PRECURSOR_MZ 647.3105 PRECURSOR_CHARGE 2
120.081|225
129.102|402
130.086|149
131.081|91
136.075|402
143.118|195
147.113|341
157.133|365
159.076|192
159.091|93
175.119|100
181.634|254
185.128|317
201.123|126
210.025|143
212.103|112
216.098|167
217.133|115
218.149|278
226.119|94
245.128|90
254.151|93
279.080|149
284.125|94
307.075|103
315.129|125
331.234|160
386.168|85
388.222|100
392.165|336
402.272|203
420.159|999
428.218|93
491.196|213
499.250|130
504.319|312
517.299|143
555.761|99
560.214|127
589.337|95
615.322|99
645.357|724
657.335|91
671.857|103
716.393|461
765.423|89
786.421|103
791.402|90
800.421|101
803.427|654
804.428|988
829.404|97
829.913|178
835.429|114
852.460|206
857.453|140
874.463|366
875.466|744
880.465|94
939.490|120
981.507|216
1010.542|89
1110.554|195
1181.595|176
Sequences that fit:
1. C[+39.9949]YIASAGADALAK: fair, 75%
What each peak is:
129.102	y1-H2O+
130.086	y1-NH3+
131.081	internal-AS-CO
136.075	immonium Y
147.113	y1+
157.133	internal-IA-CO
159.076	internal-AS
185.128	internal-IA
201.123	y2-NH3+
216.098	internal-SAG
218.149	y2+
279.080	a2+
307.075	b2+
315.129	internal-AGAD
331.234	y3+
392.165	a3+
402.272	y4+
420.159	b3+
491.196	b4+
517.299	y5+
560.214	b5-H2O+
645.357	y7+
716.393	y8+
803.427	y9+
874.463	y10+

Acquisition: Sample source (organism): Mus musculus. Experimental condition: material: keratinocytes; genotype: Cre-inducible TurboID-MAP3K1 transgenic. Protein cleavage by trypsin. MS/MS on Orbitrap Eclipse, fragmentation by HCD.